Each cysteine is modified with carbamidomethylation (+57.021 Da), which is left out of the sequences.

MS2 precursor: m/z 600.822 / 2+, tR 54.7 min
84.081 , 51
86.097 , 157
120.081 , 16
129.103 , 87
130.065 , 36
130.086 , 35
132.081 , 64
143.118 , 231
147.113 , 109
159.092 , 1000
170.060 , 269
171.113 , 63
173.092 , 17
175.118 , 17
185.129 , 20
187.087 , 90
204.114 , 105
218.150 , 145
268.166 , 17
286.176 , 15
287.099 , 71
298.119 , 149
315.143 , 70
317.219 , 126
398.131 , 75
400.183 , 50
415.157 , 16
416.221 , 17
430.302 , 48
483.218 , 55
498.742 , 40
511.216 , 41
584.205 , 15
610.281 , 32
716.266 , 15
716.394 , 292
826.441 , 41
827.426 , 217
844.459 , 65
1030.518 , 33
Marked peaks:
mz,ion
147.113,y1 +K
218.150,y2 +A
317.219,y3 +V
430.302,y4 +I
716.394,y7 +GND
844.459,y8 +Q
171.113,b2 +GL
129.103,y1-H2O
130.086,y1-NH3
826.441,y8-H2O
827.426,y8-NH3
143.118,a2
287.099,GND internal
315.143,WQ internal
400.183,GNDI internal
415.157,QGND internal
84.081,K-NH3 immonium
86.097,L/I immonium
159.092,W immonium
First choice: GLWQGNDIVAK
Est. probability: 0.99
Competing matches: none
Matched intensity: 72%
Backbone bonds with an ion: 7 of 10
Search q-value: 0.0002
Measured neutral mass: 1199.629 Da

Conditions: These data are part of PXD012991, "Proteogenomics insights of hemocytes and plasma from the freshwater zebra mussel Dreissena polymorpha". Derived from Dreissena polymorpha. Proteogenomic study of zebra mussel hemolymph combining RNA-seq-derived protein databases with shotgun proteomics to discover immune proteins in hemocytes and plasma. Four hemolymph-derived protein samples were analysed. Digestion: trypsin. Mass spectrometer: Q Exactive.